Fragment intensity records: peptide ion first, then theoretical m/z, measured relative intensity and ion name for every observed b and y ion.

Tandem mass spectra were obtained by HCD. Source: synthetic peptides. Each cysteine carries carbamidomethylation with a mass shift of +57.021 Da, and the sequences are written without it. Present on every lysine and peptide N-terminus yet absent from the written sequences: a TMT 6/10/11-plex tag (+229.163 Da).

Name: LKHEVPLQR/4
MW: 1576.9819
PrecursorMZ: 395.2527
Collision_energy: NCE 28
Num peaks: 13
175.119 5 y1
257.161 45 y4 2+
279.862 16 b3 3+
303.178 9 y2
322.876 63 b4 3+
350.760 15 b2 2+
355.899 19 b5 3+
416.262 14 y3
419.289 70 b3 2+
483.810 100 b4 2+
513.314 83 y4
533.345 24 b5 2+
612.383 2 y5

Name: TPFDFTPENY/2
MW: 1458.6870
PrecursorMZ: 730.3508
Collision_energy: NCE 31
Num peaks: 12
182.081 6 y1
296.124 19 y2
331.218 20 b1
425.167 3 y3
522.219 37 y4
575.339 7 b3
623.267 3 y5
690.366 63 b4
837.434 51 b5
938.482 100 b6
1164.578 17 b8
1278.620 2 b9

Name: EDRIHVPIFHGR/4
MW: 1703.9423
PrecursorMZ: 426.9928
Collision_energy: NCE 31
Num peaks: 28
175.119 11 y1
185.103 18 y3 2+
232.140 21 y2
258.638 8 y4 2+
294.166 4 b5 3+
315.180 1 y5 2+
315.674 6 b3 2+
327.189 3 b6 3+
359.213 3 b1
359.540 4 b7 3+
363.706 9 y6 2+
369.199 41 y3
372.216 2 b4 2+
397.235 1 b8 3+
411.244 1 y10 3+
440.746 81 b5 2+
474.240 3 b2
481.770 2 y8 2+
490.280 100 b6 2+
516.268 58 y4
538.312 2 y9 2+
538.806 22 b7 2+
595.348 31 b8 2+
629.352 11 y5
668.882 6 b9 2+
726.405 18 y6
880.484 3 b5
979.552 2 b6

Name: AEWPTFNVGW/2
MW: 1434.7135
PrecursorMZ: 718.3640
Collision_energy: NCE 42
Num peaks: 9
205.097 18 y1
262.119 27 y2
301.207 21 b1
430.250 100 b2
616.329 96 b3
713.382 8 b4
814.430 29 b5
961.498 9 b6
1075.541 14 b7

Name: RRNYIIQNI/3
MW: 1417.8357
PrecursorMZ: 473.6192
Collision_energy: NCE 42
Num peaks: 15
132.102 26 y1
246.145 4 y2
271.690 12 b2 2+
328.711 33 b3 2+
386.271 4 b1
410.243 83 b4 2+
466.785 100 b5 2+
523.327 68 b6 2+
542.372 2 b2
587.356 44 b7 2+
600.372 12 y5
644.378 17 b8 2+
819.479 3 b4
932.563 5 b5
1045.647 2 b6

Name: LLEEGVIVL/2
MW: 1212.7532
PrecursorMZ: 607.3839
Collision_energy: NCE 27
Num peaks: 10
132.102 2 y1
231.170 35 y2
344.254 3 y3
585.381 2 b3
714.424 2 b4
771.445 29 b5
870.513 100 b6
871.513 31 y8
983.597 77 b7
1082.666 4 b8

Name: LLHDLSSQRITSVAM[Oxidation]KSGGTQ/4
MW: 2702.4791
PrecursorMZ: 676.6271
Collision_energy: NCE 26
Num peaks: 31
147.076 75 y1
248.124 33 y2
297.202 12 b3 2+
305.146 9 y3
354.716 35 b4 2+
362.167 9 y4
411.258 19 b5 2+
449.199 22 y5
454.774 9 b6 2+
456.338 7 b2
477.250 9 y7 2+
512.768 19 y8 2+
527.637 16 b12 3+
560.660 9 b13 3+
584.339 18 b14 3+
633.350 28 b15 3+
640.370 54 b9 2+
752.436 100 b16 3+
781.447 53 b17 3+
790.952 20 b12 2+
800.454 49 b18 3+
806.457 16 y6
819.461 72 b19 3+
840.486 28 b13 2+
853.144 92 b20 3+
876.004 25 b14 2+
898.480 8 y15 2+
941.996 20 y16 2+
953.492 9 y7
998.538 7 y17 2+
1024.529 8 y8

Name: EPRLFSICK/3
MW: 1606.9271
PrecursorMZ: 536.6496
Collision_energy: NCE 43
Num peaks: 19
268.657 5 y2 2+
306.687 33 b3 2+
359.213 100 b1
363.229 3 b4 2+
376.276 40 y1
436.763 4 b5 2+
456.266 5 b2
480.279 10 b6 2+
536.306 82 y2
536.821 4 b7 2+
576.842 1 y7 2+
612.367 2 b3
625.368 61 y8 2+
649.390 17 y3
736.422 24 y4
872.519 1 b5
883.491 10 y5
959.551 3 b6
996.575 6 y6

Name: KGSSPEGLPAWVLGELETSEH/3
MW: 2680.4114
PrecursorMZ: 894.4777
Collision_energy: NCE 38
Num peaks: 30
156.077 68 y1
285.119 10 y2
366.244 5 b3 2+
372.151 17 y3
409.760 14 b4 2+
473.199 19 y4
522.808 29 b6 2+
551.319 100 b7 2+
587.428 10 b1
602.242 8 y5
607.861 85 b8 2+
644.450 3 b2
656.387 15 b9 2+
691.906 63 b10 2+
715.326 8 y6
731.482 5 b3
784.945 17 b11 2+
818.514 9 b4
834.480 8 b12 2+
844.368 3 y7
891.022 2 b13 2+
901.390 13 y8
919.532 2 b14 2+
1014.474 11 y9
1044.609 6 b6
1101.630 20 b7
1113.542 5 y10
1214.714 24 b8
1382.804 4 b10
1467.711 2 y13

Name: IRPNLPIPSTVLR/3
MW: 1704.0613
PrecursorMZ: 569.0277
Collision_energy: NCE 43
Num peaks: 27
175.119 60 y1
250.181 6 b2 2+
288.203 6 y2
336.706 7 y6 2+
343.254 9 b1
355.729 27 b4 2+
387.271 5 y3
412.271 19 b5 2+
460.798 74 b6 2+
488.319 9 y4
499.355 5 b2
517.340 43 b7 2+
565.866 4 b8 2+
575.351 23 y5
609.382 19 b9 2+
659.906 13 b10 2+
672.404 100 y6
709.440 6 b11 2+
710.451 10 b4
765.982 4 b12 2+
785.488 9 y7
823.535 11 b5
882.541 40 y8
920.588 2 b6
995.625 5 y9
1033.672 12 b7
1206.720 10 y11

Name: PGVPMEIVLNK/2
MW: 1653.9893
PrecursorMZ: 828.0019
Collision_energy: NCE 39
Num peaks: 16
327.223 2 b1
376.276 32 y1
384.244 100 b2
483.313 69 b3
490.319 23 y2
603.403 28 y3
702.471 16 y4
711.406 7 b5
815.555 7 y5
840.449 28 b6
944.598 3 y6
953.533 12 b7
1052.601 7 b8
1165.685 3 b9
1172.691 21 y8
1279.728 2 b10

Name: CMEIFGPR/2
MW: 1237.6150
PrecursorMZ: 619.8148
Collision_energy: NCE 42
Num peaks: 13
175.119 20 y1
272.172 10 y2
329.193 11 y3
390.201 32 b1
476.262 9 y4
521.241 22 b2
589.346 24 y5
650.284 100 b3
718.388 4 y6
763.368 33 b4
849.429 11 y7
910.436 11 b5
967.458 8 b6

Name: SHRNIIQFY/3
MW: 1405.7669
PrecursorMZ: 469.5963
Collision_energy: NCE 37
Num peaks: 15
182.081 47 y1
305.685 10 b3 2+
317.202 2 b1
329.150 10 y2
362.706 56 b4 2+
419.248 85 b5 2+
454.261 3 b2
475.790 72 b6 2+
539.820 100 b7 2+
610.362 2 b3
613.354 3 b8 2+
724.405 4 b4
837.489 10 b5
950.573 18 b6
1078.632 8 b7

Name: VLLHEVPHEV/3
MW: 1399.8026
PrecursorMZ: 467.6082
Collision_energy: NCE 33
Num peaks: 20
118.086 7 y1
247.129 2 y2
329.239 17 b1
346.736 56 b4 2+
384.188 16 y3
411.258 91 b5 2+
423.709 9 y7 2+
442.323 58 b2
460.792 100 b6 2+
481.241 36 y4
509.318 42 b7 2+
555.407 91 b3
577.848 23 b8 2+
580.309 6 y5
642.369 3 b9 2+
692.466 7 b4
709.352 6 y6
821.508 19 b5
846.410 3 y7
920.577 21 b6